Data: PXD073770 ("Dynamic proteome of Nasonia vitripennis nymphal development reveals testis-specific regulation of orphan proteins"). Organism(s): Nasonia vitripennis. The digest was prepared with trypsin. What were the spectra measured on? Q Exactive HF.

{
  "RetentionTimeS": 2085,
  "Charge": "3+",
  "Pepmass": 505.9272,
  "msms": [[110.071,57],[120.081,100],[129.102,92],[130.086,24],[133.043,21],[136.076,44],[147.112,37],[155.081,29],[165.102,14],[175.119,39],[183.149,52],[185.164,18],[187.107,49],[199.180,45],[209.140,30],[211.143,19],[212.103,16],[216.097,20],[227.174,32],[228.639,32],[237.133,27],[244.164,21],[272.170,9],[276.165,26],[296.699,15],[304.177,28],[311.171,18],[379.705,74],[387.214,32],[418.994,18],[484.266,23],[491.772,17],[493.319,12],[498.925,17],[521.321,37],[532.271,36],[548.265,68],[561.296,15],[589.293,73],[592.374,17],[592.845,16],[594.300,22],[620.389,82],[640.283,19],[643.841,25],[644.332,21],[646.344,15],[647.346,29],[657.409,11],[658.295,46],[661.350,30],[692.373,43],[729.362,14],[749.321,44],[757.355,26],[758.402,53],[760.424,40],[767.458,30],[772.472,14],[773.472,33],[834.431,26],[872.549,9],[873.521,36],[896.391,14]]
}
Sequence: GPRPIVFC(cam)GPSGSGK
Confidence in the match: 99%
Mods: carbamidomethylation on C8; Chemical formula: C66H106N20O19S; Intensity explained: 34%; Bond coverage: 7 of 14; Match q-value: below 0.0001; Observed mass: 1514.760 Da; Residues the ladder does not order: G1-P2, R3-I5, P10-G14
Marked peaks: 147.112 (y1), 532.271 (y6), 589.293 (y7), 749.321 (y8), 896.391 (y9), 155.081 (b2), 521.321 (b5), 620.389 (b6), 767.458 (b7), 129.102 (y1-H2O), 130.086 (y1-NH3), 187.107 (y2-NH3), 594.300 (y12-H2O^2), 120.081 (imm F), 133.043 (imm C(cam))
Looks chimeric with: ATHGFSGVPITENGK [z=3] - 548.265 (y5), 658.295 (b7), 661.350 (y6), 758.402 (y7)